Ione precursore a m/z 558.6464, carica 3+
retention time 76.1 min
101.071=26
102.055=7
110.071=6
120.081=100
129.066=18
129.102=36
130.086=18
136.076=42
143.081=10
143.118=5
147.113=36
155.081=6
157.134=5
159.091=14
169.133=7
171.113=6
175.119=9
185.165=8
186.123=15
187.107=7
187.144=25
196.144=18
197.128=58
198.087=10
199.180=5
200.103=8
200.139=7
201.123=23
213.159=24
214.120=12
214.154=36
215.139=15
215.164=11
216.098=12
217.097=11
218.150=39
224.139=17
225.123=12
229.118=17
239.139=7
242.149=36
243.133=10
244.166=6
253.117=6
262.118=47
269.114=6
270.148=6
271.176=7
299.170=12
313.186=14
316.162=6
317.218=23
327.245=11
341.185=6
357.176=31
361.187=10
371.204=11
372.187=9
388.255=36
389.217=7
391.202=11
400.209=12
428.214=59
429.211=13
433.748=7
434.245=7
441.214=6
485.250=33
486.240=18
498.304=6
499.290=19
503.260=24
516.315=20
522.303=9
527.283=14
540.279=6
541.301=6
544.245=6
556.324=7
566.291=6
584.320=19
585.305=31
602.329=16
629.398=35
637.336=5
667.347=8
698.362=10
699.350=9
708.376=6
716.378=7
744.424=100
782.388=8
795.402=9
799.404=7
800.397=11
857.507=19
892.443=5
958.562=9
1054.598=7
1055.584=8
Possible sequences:
#1 QIFNVNTLDLQAVAK - firm
Modified residues: none
Molecular formula: C75H124N20O23
Precursor error: +1.5 ppm
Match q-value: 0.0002
Protein: Probable ATP-dependent RNA helicase pitchoune (pit, Q9VD51)
Location: 605-619
Residues the ladder does not order: Q1-I2
Peak identities:
- a1, 101.071
- imm. F, 120.081
- y1-H2O, 129.102
- y1-NH3, 130.086
- int AV-CO, 143.118
- y1, 147.113
- int AV, 171.113
- int NV-CO, 186.123
- int TL-CO, 187.144
- int TL-H2O, 197.128
- int NT-H2O, 198.087
- int QA, 200.103
- y2-H2O, 200.139
- y2-NH3, 201.123
- int NV, 214.120
- a2, 214.154
- int TL, 215.139
- int NT, 216.098
- y2, 218.150
- b2-H2O, 224.139
- b2-NH3, 225.123
- int LD, 229.118
- b2, 242.149
- int FN, 262.118
- int QAV, 299.170
- int LQA, 313.186
- y3, 317.218
- int DLQ, 357.176
- int FNV, 361.187
- b3-H2O, 371.204
- y4, 388.255
- b3, 389.217
- int DLQA, 428.214
- int NVNT, 429.211
- b4-H2O, 485.250
- y5-NH3, 499.290
- b4, 503.260
- y5, 516.315
- b5-H2O, 584.320
- b5-NH3, 585.305
- b5, 602.329
- y6, 629.398
- b6-H2O, 698.362
- b6-NH3, 699.350
- y13-NH3^2, 708.376
- b6, 716.378
- y7, 744.424
- b7-H2O, 799.404
- b7-NH3, 800.397
- y8, 857.507
- y9, 958.562
- y10-H2O, 1054.598

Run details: Species: Drosophila melanogaster. The proteins were cleaved with trypsin. Tandem mass spectra were obtained on Q Exactive by means of HCD fragmentation.